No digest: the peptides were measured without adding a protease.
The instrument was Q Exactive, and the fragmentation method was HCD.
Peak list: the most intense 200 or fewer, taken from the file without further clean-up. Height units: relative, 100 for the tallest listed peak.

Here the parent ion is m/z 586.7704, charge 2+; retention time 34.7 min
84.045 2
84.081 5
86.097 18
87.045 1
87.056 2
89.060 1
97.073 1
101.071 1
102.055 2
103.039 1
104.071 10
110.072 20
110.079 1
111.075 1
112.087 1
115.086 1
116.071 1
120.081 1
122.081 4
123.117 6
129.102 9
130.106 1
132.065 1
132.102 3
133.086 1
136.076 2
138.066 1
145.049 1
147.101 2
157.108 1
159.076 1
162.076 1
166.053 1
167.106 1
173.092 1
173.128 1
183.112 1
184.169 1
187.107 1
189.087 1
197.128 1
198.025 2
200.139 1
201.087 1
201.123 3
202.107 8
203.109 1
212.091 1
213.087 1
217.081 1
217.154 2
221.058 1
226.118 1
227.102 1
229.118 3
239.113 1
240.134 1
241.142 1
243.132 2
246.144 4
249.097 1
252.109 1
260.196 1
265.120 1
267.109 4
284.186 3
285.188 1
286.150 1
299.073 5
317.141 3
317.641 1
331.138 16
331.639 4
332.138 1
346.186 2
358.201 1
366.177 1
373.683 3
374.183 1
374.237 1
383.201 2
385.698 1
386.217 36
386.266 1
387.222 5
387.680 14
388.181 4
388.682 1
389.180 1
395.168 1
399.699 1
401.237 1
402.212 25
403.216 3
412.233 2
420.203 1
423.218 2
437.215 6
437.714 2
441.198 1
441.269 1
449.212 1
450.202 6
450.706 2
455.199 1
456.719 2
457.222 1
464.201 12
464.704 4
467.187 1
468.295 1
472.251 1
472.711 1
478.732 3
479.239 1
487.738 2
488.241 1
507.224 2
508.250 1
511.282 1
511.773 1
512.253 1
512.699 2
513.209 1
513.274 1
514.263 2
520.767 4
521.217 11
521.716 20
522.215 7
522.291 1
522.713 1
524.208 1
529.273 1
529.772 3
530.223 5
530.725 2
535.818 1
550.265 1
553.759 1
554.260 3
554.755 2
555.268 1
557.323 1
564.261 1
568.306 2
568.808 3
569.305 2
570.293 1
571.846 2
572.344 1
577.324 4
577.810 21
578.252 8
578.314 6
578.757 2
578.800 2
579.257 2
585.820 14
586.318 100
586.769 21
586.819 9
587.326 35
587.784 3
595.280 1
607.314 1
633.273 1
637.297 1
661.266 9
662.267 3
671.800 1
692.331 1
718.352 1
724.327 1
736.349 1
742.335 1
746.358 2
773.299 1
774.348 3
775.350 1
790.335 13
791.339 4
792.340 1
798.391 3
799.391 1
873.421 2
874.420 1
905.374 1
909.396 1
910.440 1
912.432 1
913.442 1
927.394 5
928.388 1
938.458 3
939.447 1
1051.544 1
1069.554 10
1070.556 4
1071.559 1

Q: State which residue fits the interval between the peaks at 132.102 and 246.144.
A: A difference of 114.042 is observed; it matches asparagine (N), residue mass 114.043.

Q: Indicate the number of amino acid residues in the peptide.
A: A total of 9 residues.

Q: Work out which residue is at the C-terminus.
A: Leucine or isoleucine, written L/I.

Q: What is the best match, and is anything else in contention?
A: REYEPDHNL (confidence 99%)

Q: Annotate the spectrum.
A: 586.769 is p++, 110.072 is imm(H), 86.097 is imm(L/I), 790.335 is b6, 464.201 is b7++, 521.217 is b8++, 578.252 is b4, 927.394 is b7, 791.339 is b6 13C, 464.704 is b7++ 13C, 246.144 is y2, 229.118 is y2-NH3, 132.102 is y1, 383.201 is y3, 512.699 is b8-NH3++, 84.045 is imm(E-H2O), 136.076 is imm(Y), 102.055 is imm(E), 87.056 is imm(N), 595.280 is y5, 286.150 is b2, 111.075 is imm(H) 13C, 455.199 is b7-H2O++, 724.327 is y6, 112.087 is imm(R-NH3), 909.396 is b7-H2O, 773.299 is b6-NH3, 449.212 is b3, 792.340 is b6 13C2, 366.177 is y3-NH3

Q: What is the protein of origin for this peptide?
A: Zinc finger protein 343 (ZNF343, Q6P1L6), residues 244 to 252.

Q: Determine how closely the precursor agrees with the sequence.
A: We calculate m/z 586.7702, so the error is +0.4 ppm.